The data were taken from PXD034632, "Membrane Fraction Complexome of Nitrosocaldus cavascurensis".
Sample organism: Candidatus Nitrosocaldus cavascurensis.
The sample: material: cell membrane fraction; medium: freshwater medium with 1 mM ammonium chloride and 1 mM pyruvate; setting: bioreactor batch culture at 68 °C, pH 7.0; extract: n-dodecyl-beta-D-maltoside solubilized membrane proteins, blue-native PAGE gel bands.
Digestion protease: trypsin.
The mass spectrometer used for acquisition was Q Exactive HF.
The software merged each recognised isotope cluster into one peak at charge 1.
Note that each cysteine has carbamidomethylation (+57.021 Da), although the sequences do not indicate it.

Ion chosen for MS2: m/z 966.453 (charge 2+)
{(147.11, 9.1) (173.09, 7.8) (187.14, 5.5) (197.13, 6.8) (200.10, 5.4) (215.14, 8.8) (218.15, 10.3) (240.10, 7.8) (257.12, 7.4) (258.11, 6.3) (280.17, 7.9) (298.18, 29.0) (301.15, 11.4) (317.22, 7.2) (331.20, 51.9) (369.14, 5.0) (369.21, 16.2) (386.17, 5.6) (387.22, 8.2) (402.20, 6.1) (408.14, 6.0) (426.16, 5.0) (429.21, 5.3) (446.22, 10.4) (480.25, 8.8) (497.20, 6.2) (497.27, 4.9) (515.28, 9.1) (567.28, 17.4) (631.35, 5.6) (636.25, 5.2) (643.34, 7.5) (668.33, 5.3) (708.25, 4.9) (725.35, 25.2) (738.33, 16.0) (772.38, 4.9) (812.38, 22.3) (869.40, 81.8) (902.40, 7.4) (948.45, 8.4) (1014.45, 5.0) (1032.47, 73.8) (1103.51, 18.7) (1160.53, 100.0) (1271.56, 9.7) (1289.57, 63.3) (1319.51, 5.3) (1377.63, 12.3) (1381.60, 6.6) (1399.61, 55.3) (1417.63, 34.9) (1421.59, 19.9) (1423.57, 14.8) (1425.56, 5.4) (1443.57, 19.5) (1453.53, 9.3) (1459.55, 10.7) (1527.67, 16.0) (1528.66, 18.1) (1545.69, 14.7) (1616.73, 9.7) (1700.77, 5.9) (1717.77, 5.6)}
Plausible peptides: {"LTTAQQEGAYGSGTSM[Dioxidation]VAK": "90%"}
Modifications: dioxidation on M16
Chemical formula: C79H130N22O32S
Calculated mass: 1930.8942 Da
Bonds covered: 17 of 18
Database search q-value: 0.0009
Protein: PDGLE domain-containing protein (NCAV_0486, A0A2K5APZ8)
Residues: 75-93
Organism: Candidatus Nitrosocaldus
Precursor neutral mass: 1930.891 Da
Order not shown by the fragments: L1-T2
Peak annotations: 147.11 = y1 | 173.09 = internal-TA | 187.14 = a2 | 197.13 = b2-18 | 200.10 = internal-AQ | 215.14 = b2 | 218.15 = y2 | 240.10 = internal-QE-18 | 257.12 = internal-QQ | 258.11 = internal-QE | 298.18 = b3-18 | 301.15 = internal-TAQ | 317.22 = y3 | 369.21 = b4-18 | 386.17 = internal-QQE | 387.22 = b4 | 402.20 = internal-TTAQ | 429.21 = internal-TAQQ | 480.25 = y4 | 497.27 = b5-18 | 515.28 = b5 | 567.28 = y5 | 643.34 = b6 | 668.33 = y6 | 725.35 = y7 | 772.38 = b7 | 812.38 = y8 | 869.40 = y9 | 1014.45 = y10-18 | 1032.47 = y10 | 1103.51 = y11 | 1160.53 = y12 | 1271.56 = y13-18 | 1289.57 = y13 | 1399.61 = y14-18 | 1417.63 = y14 | 1527.67 = y15-18 | 1528.66 = y15-17 | 1545.69 = y15 | 1616.73 = y16 | 1717.77 = y17